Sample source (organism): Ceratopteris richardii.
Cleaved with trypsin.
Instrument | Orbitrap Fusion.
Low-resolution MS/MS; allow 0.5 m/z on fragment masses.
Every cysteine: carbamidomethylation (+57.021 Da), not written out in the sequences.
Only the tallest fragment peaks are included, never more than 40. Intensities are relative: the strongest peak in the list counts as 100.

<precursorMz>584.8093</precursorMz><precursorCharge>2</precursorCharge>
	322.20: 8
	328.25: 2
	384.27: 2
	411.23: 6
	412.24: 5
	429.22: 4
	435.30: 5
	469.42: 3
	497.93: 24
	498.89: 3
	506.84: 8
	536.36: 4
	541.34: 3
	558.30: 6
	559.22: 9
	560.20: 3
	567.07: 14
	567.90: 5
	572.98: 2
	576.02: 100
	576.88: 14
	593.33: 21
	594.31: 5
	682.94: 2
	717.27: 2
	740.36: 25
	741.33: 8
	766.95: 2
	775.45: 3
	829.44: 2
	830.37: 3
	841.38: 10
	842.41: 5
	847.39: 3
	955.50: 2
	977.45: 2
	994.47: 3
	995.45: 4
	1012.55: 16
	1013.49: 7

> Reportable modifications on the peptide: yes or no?
Nope.

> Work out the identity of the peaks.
{"y2": 322.20, "y3": 435.30, "y4": 536.36, "y5": 593.33, "y6": 740.36, "y7": 841.38, "y8": 955.50, "y9": 1012.55, "y9(2+)": 506.84, "b4": 328.25, "b5": 429.22, "b9": 847.39, "b10": 994.47, "y9-NH3": 995.45, "y9-H2O(2+)": 497.93, "b5-H2O": 411.23, "b6-H2O": 558.30, "b6-NH3": 559.22, "b8-NH3": 717.27, "b9-H2O": 829.44, "b9-NH3": 830.37, "b10-NH3": 977.45, "p-H2O(2+)": 576.02, "b6-NH3 isotope": 560.20, "y5 isotope": 594.31, "y6 isotope": 741.33, "y7 isotope": 842.41, "y9 isotope": 1013.49}

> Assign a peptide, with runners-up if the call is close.
GVGNTFGTLFR
Estimated confidence: 0.99

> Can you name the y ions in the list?
y2, y3, y4, y5, y6, y7, y8 and y9.